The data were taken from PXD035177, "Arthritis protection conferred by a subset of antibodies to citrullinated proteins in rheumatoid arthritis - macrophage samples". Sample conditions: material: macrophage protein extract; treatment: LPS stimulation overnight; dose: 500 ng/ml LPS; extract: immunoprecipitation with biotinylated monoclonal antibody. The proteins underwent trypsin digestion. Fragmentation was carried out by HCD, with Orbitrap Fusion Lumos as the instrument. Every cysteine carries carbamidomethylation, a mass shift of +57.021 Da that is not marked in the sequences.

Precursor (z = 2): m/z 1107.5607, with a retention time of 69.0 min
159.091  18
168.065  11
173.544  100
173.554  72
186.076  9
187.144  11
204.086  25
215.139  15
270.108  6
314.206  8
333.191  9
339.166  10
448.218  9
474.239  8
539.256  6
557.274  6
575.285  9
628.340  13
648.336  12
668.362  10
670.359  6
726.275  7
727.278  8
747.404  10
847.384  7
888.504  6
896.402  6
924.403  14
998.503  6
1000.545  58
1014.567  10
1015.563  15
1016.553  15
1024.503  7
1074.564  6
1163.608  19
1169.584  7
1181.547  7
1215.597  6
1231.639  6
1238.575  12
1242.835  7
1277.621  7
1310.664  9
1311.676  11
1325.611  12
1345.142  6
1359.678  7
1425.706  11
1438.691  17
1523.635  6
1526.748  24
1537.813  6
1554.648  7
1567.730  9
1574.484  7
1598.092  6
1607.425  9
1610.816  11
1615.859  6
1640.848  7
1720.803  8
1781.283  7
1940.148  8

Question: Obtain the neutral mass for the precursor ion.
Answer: Evaluating 2 × (m/z − 1.00728) gives 2213.107 Da.

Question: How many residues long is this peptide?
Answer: It contains 19 residues.

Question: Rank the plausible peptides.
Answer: TLVCTITDFYPGVVTVDWK (confidence 0.99)

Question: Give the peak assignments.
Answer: 159.09 [W immonium], 187.14 [a(2)], 215.14 [b(2)], 314.21 [b(3)], 333.19 [y(2)], 448.22 [y(3)], 474.24 [b(4)], 557.27 [b(5)-H2O], 575.29 [b(5)], 648.34 [y(5)], 670.36 [b(6)-H2O], 747.40 [y(6)], 1000.55 [y(9)], 1163.61 [y(10)], 1310.66 [y(11)], 1311.68 [y(11) M+1], 1425.71 [y(12)], 1526.75 [y(13)]